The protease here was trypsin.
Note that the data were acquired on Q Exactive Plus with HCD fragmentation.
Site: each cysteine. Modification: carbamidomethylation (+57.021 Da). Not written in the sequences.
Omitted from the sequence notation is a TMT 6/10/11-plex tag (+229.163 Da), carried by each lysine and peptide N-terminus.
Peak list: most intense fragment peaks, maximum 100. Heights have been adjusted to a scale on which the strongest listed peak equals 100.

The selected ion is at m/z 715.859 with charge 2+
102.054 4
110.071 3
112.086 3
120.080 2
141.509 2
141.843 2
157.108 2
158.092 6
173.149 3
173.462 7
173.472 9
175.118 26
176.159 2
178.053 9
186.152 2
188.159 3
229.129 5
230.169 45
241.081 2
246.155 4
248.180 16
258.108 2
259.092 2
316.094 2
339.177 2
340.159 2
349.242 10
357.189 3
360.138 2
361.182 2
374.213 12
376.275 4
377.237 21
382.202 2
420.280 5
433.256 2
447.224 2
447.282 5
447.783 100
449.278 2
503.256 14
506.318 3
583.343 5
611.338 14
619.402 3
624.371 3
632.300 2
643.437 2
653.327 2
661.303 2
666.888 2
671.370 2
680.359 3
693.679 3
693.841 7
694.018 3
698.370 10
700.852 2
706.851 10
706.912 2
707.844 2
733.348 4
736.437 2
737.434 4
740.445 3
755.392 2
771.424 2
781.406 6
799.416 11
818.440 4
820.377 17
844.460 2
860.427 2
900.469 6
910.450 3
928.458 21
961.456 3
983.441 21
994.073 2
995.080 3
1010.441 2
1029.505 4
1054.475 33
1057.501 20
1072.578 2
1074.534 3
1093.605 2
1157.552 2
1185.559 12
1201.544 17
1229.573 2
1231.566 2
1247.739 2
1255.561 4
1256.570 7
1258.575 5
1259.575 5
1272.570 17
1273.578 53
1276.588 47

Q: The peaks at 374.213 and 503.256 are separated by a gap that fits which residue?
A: The peaks are 129.043 apart, matching glutamate (E) with residue mass 129.043.

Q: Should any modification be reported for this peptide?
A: No.

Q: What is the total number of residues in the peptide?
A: 10 residues.

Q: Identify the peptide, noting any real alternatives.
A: FAYSTEEQAR
ID confidence: 99%

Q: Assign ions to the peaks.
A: 175.12 -> y1; 246.16 -> y2; 374.21 -> y3; 503.26 -> y4; 632.30 -> y5; 733.35 -> y6; 820.38 -> y7; 983.44 -> y8; 1054.48 -> y9; 377.24 -> b1; 611.34 -> b3; 698.37 -> b4; 799.42 -> b5; 928.46 -> b6; 1057.50 -> b7; 1185.56 -> b8; 157.11 -> y1-H2O; 158.09 -> y1-NH3; 229.13 -> y2-NH3; 357.19 -> y3-NH3; 680.36 -> b4-H2O; 781.41 -> b5-H2O; 910.45 -> b6-H2O; 349.24 -> a1; 420.28 -> a2; 583.34 -> a3; 771.42 -> a5; 900.47 -> a6; 1029.51 -> a7; 706.85 -> precursor-H2O 2+; 360.14 -> int. TEE; 102.05 -> imm E; 112.09 -> imm R-NH3; 120.08 -> imm F; 230.17 -> intact tag

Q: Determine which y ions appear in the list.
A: y1, y2, y3, y4, y5, y6, y7, y8 and y9.

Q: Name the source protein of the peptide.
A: Anthranilate synthase component I-like protein (CTHT_0045450, G0S9D5, Chaetomium thermophilum), residues 529 to 538.